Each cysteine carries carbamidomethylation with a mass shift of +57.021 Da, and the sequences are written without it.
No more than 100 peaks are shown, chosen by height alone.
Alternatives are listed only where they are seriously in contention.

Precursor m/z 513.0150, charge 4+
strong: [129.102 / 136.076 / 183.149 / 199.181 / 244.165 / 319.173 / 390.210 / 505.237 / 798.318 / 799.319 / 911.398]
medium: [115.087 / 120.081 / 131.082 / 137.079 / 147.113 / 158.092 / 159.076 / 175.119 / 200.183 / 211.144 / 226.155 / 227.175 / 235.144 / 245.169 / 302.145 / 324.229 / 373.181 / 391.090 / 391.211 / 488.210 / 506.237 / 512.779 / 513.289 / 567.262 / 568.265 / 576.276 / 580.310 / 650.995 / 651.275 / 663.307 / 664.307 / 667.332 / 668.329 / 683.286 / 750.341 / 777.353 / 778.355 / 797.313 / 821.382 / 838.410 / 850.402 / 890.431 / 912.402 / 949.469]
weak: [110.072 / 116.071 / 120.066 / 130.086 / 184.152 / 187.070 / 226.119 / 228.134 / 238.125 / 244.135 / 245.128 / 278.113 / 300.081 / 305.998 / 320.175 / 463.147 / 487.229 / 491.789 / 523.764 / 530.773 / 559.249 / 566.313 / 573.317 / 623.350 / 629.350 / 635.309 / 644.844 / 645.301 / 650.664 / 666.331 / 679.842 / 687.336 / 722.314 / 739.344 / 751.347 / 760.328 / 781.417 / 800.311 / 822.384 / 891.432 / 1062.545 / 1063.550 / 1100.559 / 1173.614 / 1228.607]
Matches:
#1 VYDRTN(+0.98)AKPIINSADAGSR (98%)
Elemental formula: C86H141N27O31
Calculated mass: 2048.0287 Da
Backbone bonds with an ion: 14 of 18
Protein match: Bifunctional carbon monoxide dehydrogenase/acetyl-CoA synthase, methyltransferase subunit (CD630_07270, Q189S6)
Species: Clostridioides difficile
Observed mass: 2048.031 Da
Identified fragments: 175.119 y1, 319.173 y3, 390.210 y4, 505.237 y5, 576.276 y6, 663.307 y7, 777.353 y8, 890.431 y9, 1100.559 y11, 650.664 y18^3, 635.309 b5, 750.341 b6, 821.382 b7, 949.469 b8, 523.764 b9^2, 580.310 b10^2, 158.092 y1-NH3, 302.145 y3-NH3, 373.181 y4-NH3, 487.229 y5-H2O, 488.210 y5-NH3, 559.249 y6-NH3, 645.301 y7-H2O, 760.328 y8-NH3, 245.128 b2-H2O, 235.144 a2, 131.082 internal SA-CO, 159.076 internal SA, 183.149 internal PI-CO, 187.070 internal N(+0.98)A, 199.181 internal II-CO, 211.144 internal PI, 226.155 internal KP, 227.175 internal II, 228.134 internal IN, 324.229 internal PII, 136.076 imm(Y), 137.079 imm(Y) isotope, 184.152 internal PI-CO isotope, 200.183 internal II-CO isotope, 320.175 y3 isotope, 391.211 y4 isotope, 506.237 y5 isotope, 650.995 y18^3 isotope, 664.307 y7 isotope, 751.347 b6 isotope, 778.355 y8 isotope, 822.384 b7 isotope, 891.432 y9 isotope

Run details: The sample was sourced from Clostridioides difficile 630. Proteins were proteolysed with trypsin. Spectra were acquired by HCD fragmentation; the instrument was Q Exactive HF.